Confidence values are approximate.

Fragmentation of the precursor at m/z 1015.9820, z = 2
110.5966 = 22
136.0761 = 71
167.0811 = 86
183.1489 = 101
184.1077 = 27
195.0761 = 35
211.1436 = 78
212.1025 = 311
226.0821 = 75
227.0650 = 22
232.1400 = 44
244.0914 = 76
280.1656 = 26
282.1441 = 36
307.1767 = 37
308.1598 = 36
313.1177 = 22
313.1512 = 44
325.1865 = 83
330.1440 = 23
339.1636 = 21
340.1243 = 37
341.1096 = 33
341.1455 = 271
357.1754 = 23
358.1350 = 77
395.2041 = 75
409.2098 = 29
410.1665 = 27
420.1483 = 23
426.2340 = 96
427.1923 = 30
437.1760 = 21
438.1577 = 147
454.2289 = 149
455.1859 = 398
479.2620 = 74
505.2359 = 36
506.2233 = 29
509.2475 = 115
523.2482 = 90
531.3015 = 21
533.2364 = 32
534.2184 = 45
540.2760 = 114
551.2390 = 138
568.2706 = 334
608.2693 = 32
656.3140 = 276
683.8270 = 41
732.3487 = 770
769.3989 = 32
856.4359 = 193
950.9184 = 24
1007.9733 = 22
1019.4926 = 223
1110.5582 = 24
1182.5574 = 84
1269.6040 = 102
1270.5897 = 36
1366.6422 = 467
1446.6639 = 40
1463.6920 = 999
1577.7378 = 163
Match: LPNENPPSYYSIFNYGR
P(correct): 0.99
PTMs: none
Formula: C94H131N23O28
Residues whose order the peaks leave open: L1-P2, P7-S8, G16-R17
Marked peaks:
- 136.08: immonium Y
- 183.15: a2
- 184.11: internal PN-CO
- 211.14: b2
- 212.10: internal PN
- 226.08: internal NE-H2O
- 232.14: y2
- 244.09: internal NE
- 282.14: internal PPS
- 307.18: b3-H2O
- 308.16: b3-NH3
- 325.19: b3
- 340.12: internal NEN-H2O
- 341.15: internal PNE
- 358.14: internal NEN
- 395.20: y3
- 426.23: a4
- 454.23: b4
- 455.19: internal PNEN
- 509.25: y4
- 540.28: a5
- 568.27: b5
- 608.27: internal PPSYY
- 656.31: y5
- 683.83: y11^2
- 732.35: y12^2
- 769.40: y6
- 856.44: y7
- 1019.49: y8
- 1182.56: y9
- 1366.64: y11
- 1446.66: y12-NH3
- 1463.69: y12
- 1577.74: y13

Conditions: The sample was taken from Homo sapiens. Fragmentation method: HCD.